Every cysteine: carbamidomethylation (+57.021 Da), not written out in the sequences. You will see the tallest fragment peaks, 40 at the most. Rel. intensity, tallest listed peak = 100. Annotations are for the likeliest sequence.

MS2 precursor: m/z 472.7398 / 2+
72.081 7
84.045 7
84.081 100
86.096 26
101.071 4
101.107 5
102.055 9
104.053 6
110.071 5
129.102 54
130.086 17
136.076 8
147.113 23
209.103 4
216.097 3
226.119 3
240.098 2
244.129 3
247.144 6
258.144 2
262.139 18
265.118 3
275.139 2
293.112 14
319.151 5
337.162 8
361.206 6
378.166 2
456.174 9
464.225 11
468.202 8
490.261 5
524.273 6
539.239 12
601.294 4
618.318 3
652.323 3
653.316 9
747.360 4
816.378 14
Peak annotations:
mz,ion
147.113,y1
262.139,y2
361.206,y3
524.273,y4
653.316,y5
816.378,y6
129.102,y1-H2O
130.086,y1-NH3
244.129,y2-H2O
275.139,b2-NH3
101.107,a1
464.225,prec-NH3++
378.166,YVD internal
456.174,YEY internal
72.081,Imm-V
84.045,Imm-E-H2O
84.081,Imm-K-NH3
102.055,Imm-E
136.076,Imm-Y
Proposed peptide: KYEYVDK (high)
Modifications: none
Monoisotopic mass: 943.4651 Da
Explained intensity: 70%
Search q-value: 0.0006
Measured neutral mass: 943.465 Da
Order taken from the database: none

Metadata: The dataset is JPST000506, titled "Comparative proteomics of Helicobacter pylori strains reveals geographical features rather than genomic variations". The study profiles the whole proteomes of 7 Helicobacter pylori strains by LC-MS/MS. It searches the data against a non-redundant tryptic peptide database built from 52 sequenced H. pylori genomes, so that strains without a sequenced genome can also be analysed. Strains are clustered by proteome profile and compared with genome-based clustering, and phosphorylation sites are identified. The sample was digested using trypsin.